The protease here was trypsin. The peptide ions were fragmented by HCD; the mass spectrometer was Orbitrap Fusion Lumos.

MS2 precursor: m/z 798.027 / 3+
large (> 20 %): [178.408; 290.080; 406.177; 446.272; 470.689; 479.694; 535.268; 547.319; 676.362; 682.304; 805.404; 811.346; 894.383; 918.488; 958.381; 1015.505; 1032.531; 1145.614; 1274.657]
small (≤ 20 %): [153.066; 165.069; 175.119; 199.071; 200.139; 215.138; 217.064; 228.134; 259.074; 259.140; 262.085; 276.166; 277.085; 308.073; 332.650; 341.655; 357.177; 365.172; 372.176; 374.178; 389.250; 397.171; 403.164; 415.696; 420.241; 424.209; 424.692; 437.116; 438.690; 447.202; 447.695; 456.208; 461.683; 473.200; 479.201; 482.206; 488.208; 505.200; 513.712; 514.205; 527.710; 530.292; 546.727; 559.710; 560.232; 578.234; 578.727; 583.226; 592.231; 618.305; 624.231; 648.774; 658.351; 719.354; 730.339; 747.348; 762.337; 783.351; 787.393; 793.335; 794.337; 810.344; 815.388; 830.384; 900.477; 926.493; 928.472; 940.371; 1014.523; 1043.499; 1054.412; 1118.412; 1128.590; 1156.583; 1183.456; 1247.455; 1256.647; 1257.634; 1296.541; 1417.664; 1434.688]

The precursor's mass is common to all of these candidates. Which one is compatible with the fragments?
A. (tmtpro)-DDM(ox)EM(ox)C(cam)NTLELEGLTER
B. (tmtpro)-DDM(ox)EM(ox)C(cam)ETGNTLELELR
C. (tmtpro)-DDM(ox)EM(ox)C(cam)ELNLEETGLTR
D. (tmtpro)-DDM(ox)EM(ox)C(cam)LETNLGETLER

C
Matched b and y ions stand at 10 for A, 11 for B, 19 for C and 10 for D.

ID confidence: 99%
Matched peaks:
y1+	175.119
internal LN-CO	200.139
internal LT	215.138
internal LN	228.134
internal M(ox)E-H2O	259.074
y2-NH3+	259.140
internal C(cam)E-CO	262.085
y2+	276.166
internal M(ox)E	277.085
internal C(cam)E	290.080
internal M(ox)C(cam)	308.073
internal ELN	357.177
internal LEE	372.176
y3+	389.250
internal C(cam)EL	403.164
b1+	420.241
internal EM(ox)C(cam)	437.116
y4+	446.272
y5-NH3+	530.292
b2+	535.268
y5+	547.319
b3-CH4SO+	618.305
y6-H2O+	658.351
y6+	676.362
b3+	682.304
b4-CH4SO+	747.348
a4+	783.351
y7-H2O+	787.393
b4-H2O+	793.335
y7+	805.404
b4+	811.346
b5-CH4SO+	894.383
y8-H2O+	900.477
y8+	918.488
b5-H2O+	940.371
b5+	958.381
y9-H2O+	1014.523
y9-NH3+	1015.505
y9+	1032.531
b6-CH4SO+	1054.412
b6+	1118.412
y10-NH3+	1128.590
y10+	1145.614
b7-CH4SO+	1183.456
b7+	1247.455
y11-H2O+	1256.647
y11-NH3+	1257.634
y11+	1274.657
b8-CH4SO+	1296.541
y12-NH3+	1417.664
y12+	1434.688